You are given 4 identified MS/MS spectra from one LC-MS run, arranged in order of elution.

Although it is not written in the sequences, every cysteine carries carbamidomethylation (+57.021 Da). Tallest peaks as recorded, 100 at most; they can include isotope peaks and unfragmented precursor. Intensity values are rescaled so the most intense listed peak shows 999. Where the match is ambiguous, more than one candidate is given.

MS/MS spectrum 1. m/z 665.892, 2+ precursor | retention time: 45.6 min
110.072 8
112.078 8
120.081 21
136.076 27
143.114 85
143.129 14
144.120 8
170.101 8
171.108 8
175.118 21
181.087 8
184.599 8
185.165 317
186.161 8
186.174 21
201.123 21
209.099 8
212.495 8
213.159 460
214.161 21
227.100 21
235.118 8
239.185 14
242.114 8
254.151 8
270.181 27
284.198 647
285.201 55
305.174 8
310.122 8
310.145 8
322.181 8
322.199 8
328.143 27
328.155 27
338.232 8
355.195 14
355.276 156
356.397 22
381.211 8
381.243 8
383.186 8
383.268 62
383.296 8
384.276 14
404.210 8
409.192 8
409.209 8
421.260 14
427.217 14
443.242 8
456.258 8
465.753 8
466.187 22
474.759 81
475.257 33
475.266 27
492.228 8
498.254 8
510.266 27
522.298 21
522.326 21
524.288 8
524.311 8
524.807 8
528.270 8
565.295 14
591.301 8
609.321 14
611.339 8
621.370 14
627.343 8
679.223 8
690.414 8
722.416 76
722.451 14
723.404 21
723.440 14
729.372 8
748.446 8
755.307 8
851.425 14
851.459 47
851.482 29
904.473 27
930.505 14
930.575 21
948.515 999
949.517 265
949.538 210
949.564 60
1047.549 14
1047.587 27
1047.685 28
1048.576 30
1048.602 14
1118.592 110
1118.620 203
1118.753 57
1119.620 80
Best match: LVAVPETVTVFR (firm)
Ions assigned: 120.081 -> imm. F, 175.118 -> y1, 185.165 -> a2, 201.123 -> internal TV, 213.159 -> b2, 214.161 -> b2 M+1, 227.100 -> internal PE, 270.181 -> internal VAV, 284.198 -> b3, 285.201 -> b3 M+1, 310.145 -> internal PET-H2O, 322.181 -> y2, 328.155 -> internal PET, 355.276 -> a4, 383.268 -> b4, 384.276 -> b4 M+1, 421.260 -> y3, 427.217 -> internal VPET, 465.753 -> y8-H2O++, 474.759 -> y8++, 475.257 -> y8++ M+1, 475.266 -> y8++ M+1, 522.298 -> y4, 524.288 -> y9++, 528.270 -> internal PETVT, 621.370 -> y5, 627.343 -> internal PETVTV, 722.416 -> y6, 851.459 -> y7, 930.505 -> y8-H2O, 948.515 -> y8, 949.517 -> y8 M+1, 1047.587 -> y9, 1048.576 -> y9 M+1, 1048.602 -> y9 M+1, 1118.620 -> y10, 1119.620 -> y10 M+1

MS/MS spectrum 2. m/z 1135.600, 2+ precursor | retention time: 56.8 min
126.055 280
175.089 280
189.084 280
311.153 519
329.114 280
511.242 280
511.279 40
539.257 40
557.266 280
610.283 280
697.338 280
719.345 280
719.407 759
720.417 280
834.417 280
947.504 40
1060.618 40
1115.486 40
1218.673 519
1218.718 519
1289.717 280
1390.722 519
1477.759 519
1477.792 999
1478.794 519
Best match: LSTSASVFSTAGTIIDSGTVISR (good)
Ions assigned: 189.084 -> internal ST, 719.407 -> y7, 720.417 -> y7 M+1, 834.417 -> y8, 947.504 -> y9, 1060.618 -> y10, 1218.673 -> y12, 1289.717 -> y13, 1390.722 -> y14, 1477.792 -> y15, 1478.794 -> y15 M+1

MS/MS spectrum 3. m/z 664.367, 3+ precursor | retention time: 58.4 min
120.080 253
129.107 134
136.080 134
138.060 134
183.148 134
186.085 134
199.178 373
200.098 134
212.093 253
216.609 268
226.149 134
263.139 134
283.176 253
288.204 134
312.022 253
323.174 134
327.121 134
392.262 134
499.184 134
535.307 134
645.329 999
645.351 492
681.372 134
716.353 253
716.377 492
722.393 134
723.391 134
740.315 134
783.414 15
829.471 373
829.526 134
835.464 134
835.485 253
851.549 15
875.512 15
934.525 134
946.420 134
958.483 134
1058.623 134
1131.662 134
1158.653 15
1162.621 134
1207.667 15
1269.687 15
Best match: GGPVDPAKLVVELAPMEIR (good)
Ions assigned: 288.204 -> y2, 323.174 -> y5++, 645.329 -> y5, 716.377 -> y6, 722.393 -> b8, 829.471 -> y7, 835.464 -> b9, 934.525 -> b10, 958.483 -> y8, 1162.621 -> b12, 1269.687 -> y11

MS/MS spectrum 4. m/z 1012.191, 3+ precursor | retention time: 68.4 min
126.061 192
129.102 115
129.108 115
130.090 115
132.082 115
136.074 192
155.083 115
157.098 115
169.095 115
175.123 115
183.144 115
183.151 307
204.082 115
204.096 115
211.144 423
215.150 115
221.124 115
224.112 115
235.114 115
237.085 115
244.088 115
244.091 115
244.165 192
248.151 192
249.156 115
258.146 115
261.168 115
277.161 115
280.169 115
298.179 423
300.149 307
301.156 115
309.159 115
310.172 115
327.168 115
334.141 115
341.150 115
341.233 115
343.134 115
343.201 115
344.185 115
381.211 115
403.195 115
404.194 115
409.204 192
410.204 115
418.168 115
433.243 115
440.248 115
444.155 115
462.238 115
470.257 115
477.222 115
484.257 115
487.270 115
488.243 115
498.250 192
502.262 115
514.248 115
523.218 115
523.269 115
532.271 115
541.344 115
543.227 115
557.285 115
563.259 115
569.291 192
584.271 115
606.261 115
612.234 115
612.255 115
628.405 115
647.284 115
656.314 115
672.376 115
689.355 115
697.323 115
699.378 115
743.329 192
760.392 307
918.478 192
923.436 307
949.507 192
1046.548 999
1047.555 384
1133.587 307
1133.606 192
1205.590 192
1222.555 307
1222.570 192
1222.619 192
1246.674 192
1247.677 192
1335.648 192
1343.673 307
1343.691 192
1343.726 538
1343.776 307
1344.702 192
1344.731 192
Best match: YANNPSLYAVELINEPLSPGATLEMVTK (good)
Ions assigned: 129.102 -> y1-H2O, 130.090 -> y1-NH3, 136.074 -> imm. Y, 235.114 -> b2, 248.151 -> y2, 280.169 -> internal PSL-H2O, 298.179 -> internal PSL, 327.168 -> internal PGAT, 341.150 -> internal NEP, 343.201 -> internal GATL, 344.185 -> internal TLE, 440.248 -> internal PGATL, 470.257 -> internal ELIN, 532.271 -> internal PSLYA, 543.227 -> b5-NH3, 569.291 -> internal PGATLE, 647.284 -> b6, 672.376 -> y13++, 743.329 -> b7-NH3, 760.392 -> b7, 923.436 -> b8, 949.507 -> y9, 1046.548 -> y10, 1047.555 -> y10 M+1, 1133.587 -> y11, 1205.590 -> b11-NH3, 1222.570 -> b11, 1246.674 -> y12, 1247.677 -> y12 M+1, 1335.648 -> b12, 1343.691 -> y25++, 1343.726 -> y13, 1344.731 -> y13 M+1

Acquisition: Sample organism: Vitis vinifera. The study optimises a vacuum-infiltration-centrifugation method to extract apoplastic fluid from grapevine leaves for simultaneous proteome and metabolome profiling. Two cultivars, Trincadeira and Regent, were sampled from clonal plants. Proteins were fractionated by 1D gel and digested in-gel. Sample details: material: leaf apoplastic fluid; extract: apoplastic proteins, methanol/ammonium acetate precipitated, in-gel trypsin digest. Cleavage enzyme: trypsin. Measurements were performed with TripleTOF 6600 as the instrument.